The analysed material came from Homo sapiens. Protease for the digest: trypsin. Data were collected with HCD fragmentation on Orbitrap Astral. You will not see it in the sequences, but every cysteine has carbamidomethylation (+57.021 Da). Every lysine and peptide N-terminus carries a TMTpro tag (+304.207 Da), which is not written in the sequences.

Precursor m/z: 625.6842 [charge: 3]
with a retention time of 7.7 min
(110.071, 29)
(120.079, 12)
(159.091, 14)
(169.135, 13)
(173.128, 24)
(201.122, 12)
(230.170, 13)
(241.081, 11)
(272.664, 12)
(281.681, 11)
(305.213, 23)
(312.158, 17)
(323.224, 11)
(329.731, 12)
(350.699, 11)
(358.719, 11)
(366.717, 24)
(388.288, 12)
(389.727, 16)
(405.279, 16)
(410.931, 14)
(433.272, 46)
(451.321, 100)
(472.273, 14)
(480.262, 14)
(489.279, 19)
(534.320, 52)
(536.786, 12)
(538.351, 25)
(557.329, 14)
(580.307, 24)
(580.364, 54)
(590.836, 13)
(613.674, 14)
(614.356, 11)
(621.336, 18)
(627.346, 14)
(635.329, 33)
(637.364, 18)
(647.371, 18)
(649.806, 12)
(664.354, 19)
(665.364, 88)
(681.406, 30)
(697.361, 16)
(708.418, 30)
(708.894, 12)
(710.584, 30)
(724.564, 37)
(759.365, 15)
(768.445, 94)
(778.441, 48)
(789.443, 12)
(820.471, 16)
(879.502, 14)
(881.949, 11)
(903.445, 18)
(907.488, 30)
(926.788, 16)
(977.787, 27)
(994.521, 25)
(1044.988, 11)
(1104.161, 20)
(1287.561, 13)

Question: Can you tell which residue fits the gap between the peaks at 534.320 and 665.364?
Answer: The gap amounts to 131.044; the matching residue is methionine (M) at residue mass 131.040.

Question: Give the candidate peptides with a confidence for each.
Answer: QTMLESLSTEK
Estimated confidence: very strong, 99%
Next best: -

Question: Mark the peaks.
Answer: 451.321 (y(1)); 580.364 (y(2)); 681.406 (y(3)); 768.445 (y(4)); 433.272 (b(1)); 534.320 (b(2)); 665.364 (b(3)); 778.441 (b(4)); 907.488 (b(5)); 994.521 (b(6)); 281.681 (y(2)-H2O++); 405.279 (a(1)); 637.364 (a(3)); 173.128 (internal SL-CO); 201.122 (internal SL); 305.213 (cleaved tag)

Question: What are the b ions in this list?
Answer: b1, b2, b3, b4, b5 and b6.

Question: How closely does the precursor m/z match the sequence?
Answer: We calculate m/z 625.6845, so the error is -0.4 ppm.